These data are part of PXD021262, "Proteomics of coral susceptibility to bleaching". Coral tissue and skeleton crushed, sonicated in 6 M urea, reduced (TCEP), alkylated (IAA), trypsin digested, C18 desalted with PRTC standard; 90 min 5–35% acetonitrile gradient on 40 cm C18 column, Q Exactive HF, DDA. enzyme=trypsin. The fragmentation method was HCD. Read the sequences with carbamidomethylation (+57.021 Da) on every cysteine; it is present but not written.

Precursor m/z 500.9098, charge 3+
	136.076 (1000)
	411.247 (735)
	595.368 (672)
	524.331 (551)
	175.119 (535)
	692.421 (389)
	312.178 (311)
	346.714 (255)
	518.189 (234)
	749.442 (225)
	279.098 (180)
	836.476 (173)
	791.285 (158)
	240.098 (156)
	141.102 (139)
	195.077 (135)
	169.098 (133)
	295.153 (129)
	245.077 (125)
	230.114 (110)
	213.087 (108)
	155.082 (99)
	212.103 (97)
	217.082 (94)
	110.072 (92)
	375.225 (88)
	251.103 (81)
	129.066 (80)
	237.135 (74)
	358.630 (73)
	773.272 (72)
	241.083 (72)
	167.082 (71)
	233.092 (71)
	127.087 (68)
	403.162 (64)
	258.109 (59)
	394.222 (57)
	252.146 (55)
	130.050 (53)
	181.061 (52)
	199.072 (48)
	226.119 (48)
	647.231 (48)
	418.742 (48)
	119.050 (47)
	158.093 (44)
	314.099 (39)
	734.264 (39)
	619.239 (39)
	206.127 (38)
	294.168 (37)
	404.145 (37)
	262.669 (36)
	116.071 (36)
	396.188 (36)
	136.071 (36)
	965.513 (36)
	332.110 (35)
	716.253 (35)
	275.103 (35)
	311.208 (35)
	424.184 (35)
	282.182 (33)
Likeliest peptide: QEYDESGPAIVHR [firm]
Mods: none | Elemental formula: C64H97N19O23 | Matched intensity: 86% | Observed mass: 1499.708 Da | Stretches of unproven order: Q1-E2, Y3-D4
Fragment assignments: Y immonium (136.076), y3 (411.247), y5 (595.368), y4 (524.331), y1 (175.119), y6 (692.421), y2 (312.178), y6++ (346.714), b4-H2O (518.189), y7 (749.442), int YD (279.098), y8 (836.476), b7-H2O (791.285), b2-H2O (240.098), int PA-CO (141.102), int PA (169.098), y2-NH3 (295.153), int DE (245.077), a2 (230.114), int GP (155.082), int ES (217.082), H immonium (110.072), y7++ (375.225), int YD-CO (251.103), int VH (237.135), b2-NH3 (241.083), int GP-CO (127.087), b3-H2O (403.162), b2 (258.109), y3-NH3 (394.222), int ES-H2O (199.072), int GPA (226.119), b5-H2O (647.231), y8++ (418.742), y1-NH3 (158.093), int DES-H2O (314.099), b6-H2O (734.264), y3++ (206.127), y2-H2O (294.168), b3-NH3 (404.145), y4++ (262.669), y9 (965.513), int DES (332.110), int PAI (282.182)